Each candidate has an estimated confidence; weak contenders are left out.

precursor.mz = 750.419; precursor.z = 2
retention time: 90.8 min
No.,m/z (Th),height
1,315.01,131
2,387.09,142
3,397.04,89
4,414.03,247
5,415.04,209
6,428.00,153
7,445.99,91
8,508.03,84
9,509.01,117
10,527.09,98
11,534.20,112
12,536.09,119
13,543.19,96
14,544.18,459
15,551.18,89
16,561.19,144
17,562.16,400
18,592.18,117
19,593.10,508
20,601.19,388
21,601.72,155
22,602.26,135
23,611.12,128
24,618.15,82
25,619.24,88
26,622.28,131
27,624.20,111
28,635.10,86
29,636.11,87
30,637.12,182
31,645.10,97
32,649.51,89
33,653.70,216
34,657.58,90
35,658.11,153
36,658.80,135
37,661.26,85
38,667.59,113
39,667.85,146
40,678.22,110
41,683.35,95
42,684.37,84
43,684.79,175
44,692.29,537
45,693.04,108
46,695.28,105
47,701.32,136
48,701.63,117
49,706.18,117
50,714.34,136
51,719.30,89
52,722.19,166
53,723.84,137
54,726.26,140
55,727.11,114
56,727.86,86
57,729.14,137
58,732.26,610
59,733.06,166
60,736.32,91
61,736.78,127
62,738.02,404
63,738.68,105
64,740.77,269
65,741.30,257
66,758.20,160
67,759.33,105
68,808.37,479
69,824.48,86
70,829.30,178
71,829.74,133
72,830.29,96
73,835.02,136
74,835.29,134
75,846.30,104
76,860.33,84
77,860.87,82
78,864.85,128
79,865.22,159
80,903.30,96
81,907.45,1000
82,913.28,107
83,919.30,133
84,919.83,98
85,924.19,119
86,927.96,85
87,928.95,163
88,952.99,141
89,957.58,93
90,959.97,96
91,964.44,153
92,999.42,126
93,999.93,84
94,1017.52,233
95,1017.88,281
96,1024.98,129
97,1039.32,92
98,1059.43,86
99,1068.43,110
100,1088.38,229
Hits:
* VALKPDAIVGPC(+57.02)LF	confident, 99%
Calculated mass: 1498.8218 Da; Explained intensity: 21%; Bond coverage: 6 of 13; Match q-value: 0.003; Residues the ladder does not order: V1-K4, P5-D6, P11-F14
Peak assignments:
ion	m/z
y4	536.09
y5	593.10
y6	692.29
y10	1088.38
b6	624.20
b7	695.28
b8	808.37
b9	907.45
b10	964.44
prec-18^2	741.30

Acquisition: The sample is from Rhizobium cf. leguminosarum. The sample: material: whole cell lysate; treatment: sulfoquinovose. The digest was prepared with trypsin. Instrument and fragmentation method: LTQ Orbitrap Elite, CID. MS2 resolution: low (0.5 m/z tolerance).